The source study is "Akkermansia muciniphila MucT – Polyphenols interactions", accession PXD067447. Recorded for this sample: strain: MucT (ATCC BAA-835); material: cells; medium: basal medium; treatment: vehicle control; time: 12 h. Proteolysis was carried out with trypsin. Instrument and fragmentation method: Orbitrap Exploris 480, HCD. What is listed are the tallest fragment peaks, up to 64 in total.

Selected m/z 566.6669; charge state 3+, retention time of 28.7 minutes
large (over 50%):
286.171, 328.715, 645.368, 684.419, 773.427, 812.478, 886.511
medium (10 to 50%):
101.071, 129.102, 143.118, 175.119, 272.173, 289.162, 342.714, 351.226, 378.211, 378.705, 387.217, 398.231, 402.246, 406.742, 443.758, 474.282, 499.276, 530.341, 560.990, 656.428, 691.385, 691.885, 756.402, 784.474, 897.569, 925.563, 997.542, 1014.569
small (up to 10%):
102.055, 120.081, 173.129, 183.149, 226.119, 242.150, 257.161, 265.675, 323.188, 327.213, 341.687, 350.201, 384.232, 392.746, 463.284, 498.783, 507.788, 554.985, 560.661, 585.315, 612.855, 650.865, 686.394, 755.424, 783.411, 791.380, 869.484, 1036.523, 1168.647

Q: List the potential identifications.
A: {"GLRFPIQIQDKLNR": "99%"}

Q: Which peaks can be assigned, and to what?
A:
773.427 y6
812.478 b7
684.419 b6
645.368 y5
286.171 b5(2+)
886.511 y7
530.341 y4
101.071 Imm-Q
406.742 b7(2+)
560.990 prec-NH3(3+)
474.282 b4
756.402 y6-NH3
402.246 y3
925.563 b8
1014.569 y8
656.428 a6
443.758 y7(2+)
378.705 y6-NH3(2+)
175.119 y1
499.276 y8-NH3(2+)
997.542 y8-NH3
897.569 a8
342.714 b6(2+)
398.231 b7-NH3(2+)
378.211 y6-H2O(2+)
387.217 y6(2+)
289.162 y2
143.118 a2
265.675 y4(2+)
327.213 b3
1168.647 b10
612.855 y10(2+)
498.783 y8-H2O(2+)
686.394 y11(2+)
507.788 y8(2+)
120.081 Imm-F
869.484 y7-NH3
463.284 b8(2+)
323.188 y5(2+)
257.161 y4-NH3(2+)
242.150 internal IQ
560.661 prec-H2O(3+)

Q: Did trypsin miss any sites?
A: It contains 2, located after R3 and K11.

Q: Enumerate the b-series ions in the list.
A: b3, b4, b5, b6, b7, b8 and b10.

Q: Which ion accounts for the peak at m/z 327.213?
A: m/z 327.213 is labelled b3, which refers to the first 3 residues (GLR), charge 1+.